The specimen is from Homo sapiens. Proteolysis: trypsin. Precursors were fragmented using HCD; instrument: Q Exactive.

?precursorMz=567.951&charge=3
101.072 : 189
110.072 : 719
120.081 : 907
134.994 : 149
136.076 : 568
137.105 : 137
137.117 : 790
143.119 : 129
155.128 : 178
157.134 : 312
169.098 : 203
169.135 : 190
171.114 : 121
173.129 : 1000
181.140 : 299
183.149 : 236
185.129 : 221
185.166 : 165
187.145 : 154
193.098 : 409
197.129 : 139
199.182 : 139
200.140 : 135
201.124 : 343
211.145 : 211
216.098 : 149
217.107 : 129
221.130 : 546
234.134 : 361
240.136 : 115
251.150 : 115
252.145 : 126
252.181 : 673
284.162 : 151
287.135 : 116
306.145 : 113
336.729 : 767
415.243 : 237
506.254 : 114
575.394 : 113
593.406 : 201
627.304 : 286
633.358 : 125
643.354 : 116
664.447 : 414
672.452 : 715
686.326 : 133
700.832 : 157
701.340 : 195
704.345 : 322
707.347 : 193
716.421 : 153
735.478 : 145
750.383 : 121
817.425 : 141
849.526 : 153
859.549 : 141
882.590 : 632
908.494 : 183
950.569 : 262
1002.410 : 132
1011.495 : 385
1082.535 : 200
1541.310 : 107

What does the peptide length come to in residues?
It has 16 residues.

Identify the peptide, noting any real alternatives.
LSTFGNAGSSHLDYPK[+8.0142]
Probability: 0.99

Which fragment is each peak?
Imm-H 110.072
Imm-F 120.081
Imm-Y 136.076
y1-18 137.117
y1 155.128
a2 173.129
b2 201.124
int. AGS 216.098
y2 252.181
b3-18 284.162
int. TFG 306.145
y3 415.243
b5 506.254
y12^2+ 627.304
y5 643.354
y13^2+ 700.832
y13^2+ 13C 701.340
y9 1011.495
y10 1082.535